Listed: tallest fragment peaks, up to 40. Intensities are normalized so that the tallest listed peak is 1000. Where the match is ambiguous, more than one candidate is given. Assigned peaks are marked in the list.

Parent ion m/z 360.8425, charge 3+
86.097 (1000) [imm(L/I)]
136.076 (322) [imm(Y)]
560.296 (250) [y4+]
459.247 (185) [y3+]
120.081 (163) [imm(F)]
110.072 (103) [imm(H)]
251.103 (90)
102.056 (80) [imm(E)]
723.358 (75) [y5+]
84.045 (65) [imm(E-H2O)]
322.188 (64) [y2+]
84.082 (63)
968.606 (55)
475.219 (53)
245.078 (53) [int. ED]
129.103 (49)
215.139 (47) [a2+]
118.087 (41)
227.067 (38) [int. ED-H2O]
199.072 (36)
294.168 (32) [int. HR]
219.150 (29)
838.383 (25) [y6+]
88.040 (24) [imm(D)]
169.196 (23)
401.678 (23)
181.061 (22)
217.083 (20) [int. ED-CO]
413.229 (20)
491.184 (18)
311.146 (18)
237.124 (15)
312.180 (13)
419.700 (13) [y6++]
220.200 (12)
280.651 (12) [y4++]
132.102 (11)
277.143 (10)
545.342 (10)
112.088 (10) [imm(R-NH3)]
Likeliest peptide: IEDYTHRF
Posterior probability: 99%
Calculated monoisotopic mass: 1079.5036 Da
Error: +1.9 ppm
Share of listed intensity explained: 81%
Bonds covered: 5 of 7
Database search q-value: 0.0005
Source protein: Protein SCAI (SCAI, Q8N9R8)
Location: 209-216
Precursor neutral mass: 1079.506 Da
Order taken from the database: I1-E2, R7-F8

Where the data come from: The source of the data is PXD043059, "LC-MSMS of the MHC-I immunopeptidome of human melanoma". The biological source of the sample is Homo sapiens. Sample conditions: extract: MHC class I immunoprecipitated peptides. Digestion enzyme: none used. Acquired on orbitrap.